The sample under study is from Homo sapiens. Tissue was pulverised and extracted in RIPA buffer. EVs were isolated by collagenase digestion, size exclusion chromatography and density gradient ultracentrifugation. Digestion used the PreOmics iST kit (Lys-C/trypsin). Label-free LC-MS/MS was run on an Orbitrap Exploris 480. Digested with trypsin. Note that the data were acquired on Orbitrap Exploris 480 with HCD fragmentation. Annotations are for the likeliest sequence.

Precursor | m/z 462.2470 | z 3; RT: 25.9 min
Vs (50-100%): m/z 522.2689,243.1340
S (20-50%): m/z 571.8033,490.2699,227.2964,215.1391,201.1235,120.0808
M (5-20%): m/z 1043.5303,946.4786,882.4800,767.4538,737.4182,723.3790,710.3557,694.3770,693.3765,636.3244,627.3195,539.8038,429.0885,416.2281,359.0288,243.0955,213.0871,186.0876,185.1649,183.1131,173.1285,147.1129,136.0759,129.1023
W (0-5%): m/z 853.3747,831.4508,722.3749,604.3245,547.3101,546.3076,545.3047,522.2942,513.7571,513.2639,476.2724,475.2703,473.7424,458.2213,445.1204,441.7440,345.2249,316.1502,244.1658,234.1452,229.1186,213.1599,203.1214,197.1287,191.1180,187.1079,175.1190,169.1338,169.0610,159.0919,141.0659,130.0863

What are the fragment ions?
147.1129 = y1 +K, 244.1658 = y2 +P, 831.4508 = y7, 416.2281 = y7++, 946.4786 = y8 +D, 473.7424 = y8++, 1043.5303 = y9 +P, 522.2689 = y9++, 571.8033 = y10++ +V, 636.3244 = y11++ +E, 243.1340 = b2 +LE, 129.1023 = y1-H2O, 130.0863 = y1-NH3, 767.4538 = y7-CH4SO, 882.4800 = y8-CH4SO, 441.7440 = y8-CH4SO++, 490.2699 = y9-CH4SO++, 513.2639 = y9-H2O++, 513.7571 = y9-NH3++, 539.8038 = y10-CH4SO++, 604.3245 = y11-CH4SO++, 627.3195 = y11-H2O++, 215.1391 = a2, 169.1338 = VP-CO internal, 197.1287 = VP internal, 201.1235 = EV-CO internal, 213.0871 = PD internal, 229.1186 = EV internal

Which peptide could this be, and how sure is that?
LEVPDM[Oxidation]NIRGPK, 99%

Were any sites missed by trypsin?
1 missed: after R9.

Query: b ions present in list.
b2.

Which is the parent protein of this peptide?
Neuroblast differentiation-associated protein AHNAK (AHNAK, Q09666), residues 2482 to 2493.